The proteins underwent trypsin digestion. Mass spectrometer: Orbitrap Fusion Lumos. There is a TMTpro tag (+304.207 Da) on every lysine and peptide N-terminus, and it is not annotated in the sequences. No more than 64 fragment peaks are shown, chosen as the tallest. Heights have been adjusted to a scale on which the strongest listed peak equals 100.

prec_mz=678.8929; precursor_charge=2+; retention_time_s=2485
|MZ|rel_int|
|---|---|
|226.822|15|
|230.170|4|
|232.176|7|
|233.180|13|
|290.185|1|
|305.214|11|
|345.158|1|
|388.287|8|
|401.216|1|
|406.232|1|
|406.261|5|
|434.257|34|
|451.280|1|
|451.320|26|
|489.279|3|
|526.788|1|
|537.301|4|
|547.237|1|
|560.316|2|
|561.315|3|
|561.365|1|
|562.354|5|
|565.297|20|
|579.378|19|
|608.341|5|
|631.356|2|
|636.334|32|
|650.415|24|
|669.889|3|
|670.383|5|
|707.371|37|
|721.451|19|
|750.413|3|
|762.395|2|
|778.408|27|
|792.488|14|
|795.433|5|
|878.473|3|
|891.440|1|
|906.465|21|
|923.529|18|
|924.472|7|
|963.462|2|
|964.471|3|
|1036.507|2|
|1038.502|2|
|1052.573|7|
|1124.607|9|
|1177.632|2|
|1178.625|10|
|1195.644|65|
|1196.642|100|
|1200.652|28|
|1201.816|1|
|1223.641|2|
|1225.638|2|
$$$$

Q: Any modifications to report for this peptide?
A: The answer is no.

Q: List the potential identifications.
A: EMAAAQK (confidence 99%)

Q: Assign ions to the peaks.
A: 451.32 = y1; 579.38 = y2; 650.42 = y3; 721.45 = y4; 792.49 = y5; 923.53 = y6; 434.26 = b1; 565.30 = b2; 636.33 = b3; 707.37 = b4; 778.41 = b5; 906.47 = b6; 561.37 = y2-H2O; 562.35 = y2-NH3; 406.26 = a1; 537.30 = a2; 608.34 = a3; 750.41 = a5; 878.47 = a6; 669.89 = p-H2O(2+); 670.38 = p-NH3(2+); 345.16 = int MAAA; 305.21 = cleaved tag

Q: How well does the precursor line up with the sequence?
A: Calculated m/z: 678.8937; error: -1.2 ppm.

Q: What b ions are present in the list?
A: b1, b2, b3, b4, b5 and b6.

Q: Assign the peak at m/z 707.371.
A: m/z: 707.371 | Ion: b4 | Description: the first 4 residues (EMAA), charge 1+

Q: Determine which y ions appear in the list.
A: y1, y2, y3, y4, y5 and y6.